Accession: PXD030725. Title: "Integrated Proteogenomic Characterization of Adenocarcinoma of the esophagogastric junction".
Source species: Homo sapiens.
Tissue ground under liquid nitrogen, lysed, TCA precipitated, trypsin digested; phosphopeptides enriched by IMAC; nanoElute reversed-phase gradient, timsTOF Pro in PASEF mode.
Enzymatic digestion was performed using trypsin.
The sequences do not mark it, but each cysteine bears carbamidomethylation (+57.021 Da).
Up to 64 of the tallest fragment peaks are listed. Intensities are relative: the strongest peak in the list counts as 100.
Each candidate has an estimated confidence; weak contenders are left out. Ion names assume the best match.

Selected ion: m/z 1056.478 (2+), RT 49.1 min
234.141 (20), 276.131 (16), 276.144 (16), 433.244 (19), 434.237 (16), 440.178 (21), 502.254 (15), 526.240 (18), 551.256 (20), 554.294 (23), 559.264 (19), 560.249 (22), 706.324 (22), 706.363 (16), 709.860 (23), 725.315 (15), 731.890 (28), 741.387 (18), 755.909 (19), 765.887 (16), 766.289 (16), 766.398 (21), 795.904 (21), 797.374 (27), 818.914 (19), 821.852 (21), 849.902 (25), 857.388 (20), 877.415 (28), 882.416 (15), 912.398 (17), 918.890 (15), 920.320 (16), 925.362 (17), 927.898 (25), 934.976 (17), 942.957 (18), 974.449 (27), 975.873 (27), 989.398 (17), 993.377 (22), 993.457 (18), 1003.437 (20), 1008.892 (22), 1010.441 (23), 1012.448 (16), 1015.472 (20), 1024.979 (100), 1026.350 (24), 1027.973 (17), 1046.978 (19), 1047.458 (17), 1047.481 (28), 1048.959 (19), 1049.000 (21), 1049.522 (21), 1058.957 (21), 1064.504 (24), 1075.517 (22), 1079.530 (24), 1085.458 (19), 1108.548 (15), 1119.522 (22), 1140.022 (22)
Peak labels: y4 433.244, y8 877.415, b4 559.264, b5 +F 706.324, b8-NH3 974.449, parent-H2O 2+ 1047.481
Best match: M[Oxidation]KPWFEVGDENSGWSAQK
Posterior probability: 60%
Could also be: none of these [40%]